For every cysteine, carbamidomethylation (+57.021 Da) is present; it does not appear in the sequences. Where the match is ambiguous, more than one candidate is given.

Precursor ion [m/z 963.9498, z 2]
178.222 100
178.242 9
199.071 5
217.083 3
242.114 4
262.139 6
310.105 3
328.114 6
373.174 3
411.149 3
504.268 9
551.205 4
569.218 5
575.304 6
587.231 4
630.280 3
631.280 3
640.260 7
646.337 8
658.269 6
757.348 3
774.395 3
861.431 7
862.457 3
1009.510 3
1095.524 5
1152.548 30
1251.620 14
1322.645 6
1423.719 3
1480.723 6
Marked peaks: y2 (262.14); y4 (504.27); y5 (575.30); y6 (646.34); y7 (774.40); y8 (861.43); y10 (1095.52); y11 (1152.55); y12 (1251.62); y13 (1322.65); y14 (1423.72); y15 (1480.72); b2 (217.08); y3-H2O (373.17); b2-H2O (199.07); b3-H2O (328.11); b6-H2O (587.23); b7-H2O (658.27); b8-H2O (757.35)
Candidate sequences: {"ESETGTAVGSFSQAALEDK": "99%"}
Modifications: none
Elemental formula: C80H127N21O34
Monoisotopic mass: 1925.8854 Da
Share of listed intensity explained: 47%
Bond coverage: 13 of 18
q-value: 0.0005
Peptide ends: one end was not made by the enzyme
Order taken from the database: E1-S2, E3-T4, S10-F11, L16-E17, D18-K19

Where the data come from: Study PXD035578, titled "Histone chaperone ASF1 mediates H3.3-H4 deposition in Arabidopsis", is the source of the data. Sampled organism(s): Arabidopsis thaliana. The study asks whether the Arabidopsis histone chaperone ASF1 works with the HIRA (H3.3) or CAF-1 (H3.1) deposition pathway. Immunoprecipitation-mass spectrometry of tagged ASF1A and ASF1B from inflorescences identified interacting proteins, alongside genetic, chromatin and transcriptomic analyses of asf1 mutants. Conditions of this sample: strain: Col-0; method: IP-MS, 140 min gradient, Orbitrap. Protease: trypsin. Fragmentation | HCD.